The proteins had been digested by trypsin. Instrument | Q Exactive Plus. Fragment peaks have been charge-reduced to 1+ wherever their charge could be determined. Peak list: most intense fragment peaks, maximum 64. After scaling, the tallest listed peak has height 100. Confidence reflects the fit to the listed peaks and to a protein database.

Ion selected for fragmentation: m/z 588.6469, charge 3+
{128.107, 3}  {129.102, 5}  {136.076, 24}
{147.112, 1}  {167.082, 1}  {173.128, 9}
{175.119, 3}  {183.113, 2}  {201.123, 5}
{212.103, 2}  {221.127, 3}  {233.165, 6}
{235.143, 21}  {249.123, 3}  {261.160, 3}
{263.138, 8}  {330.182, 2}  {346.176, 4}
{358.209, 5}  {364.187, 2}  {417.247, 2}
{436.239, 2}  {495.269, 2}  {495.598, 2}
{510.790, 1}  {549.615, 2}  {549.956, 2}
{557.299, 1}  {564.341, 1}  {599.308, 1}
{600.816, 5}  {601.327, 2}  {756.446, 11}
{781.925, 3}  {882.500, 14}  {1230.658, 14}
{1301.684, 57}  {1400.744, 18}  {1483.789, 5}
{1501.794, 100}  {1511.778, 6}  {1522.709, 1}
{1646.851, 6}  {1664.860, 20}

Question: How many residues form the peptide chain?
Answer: 16 residues.

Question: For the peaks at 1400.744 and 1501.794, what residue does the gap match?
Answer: Gap of 101.050 observed, consistent with residue mass 101.048 for threonine (T).

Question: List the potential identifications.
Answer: VYTVTSLEDRGPGTLR
Assignment confidence: 0.99
Not ruled out: none found

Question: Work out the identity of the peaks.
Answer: Y immonium = 136.08; TV-CO internal = 173.13; y1 = 175.12; TV-H2O internal = 183.11; TV internal = 201.12; GPG internal = 212.10; a2 = 235.14; b2 = 263.14; b3-H2O = 346.18; b3 = 364.19; y8++ = 436.24; y10++ = 557.30; y11++ = 600.82; y7 = 756.45; y12 = 1301.68; y13 = 1400.74; y14-H2O = 1483.79; y14 = 1501.79; y15-H2O = 1646.85; y15 = 1664.86

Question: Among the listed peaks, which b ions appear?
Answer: b2 and b3.

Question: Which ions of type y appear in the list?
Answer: y1, y7, y8, y10, y11, y12, y13, y14 and y15.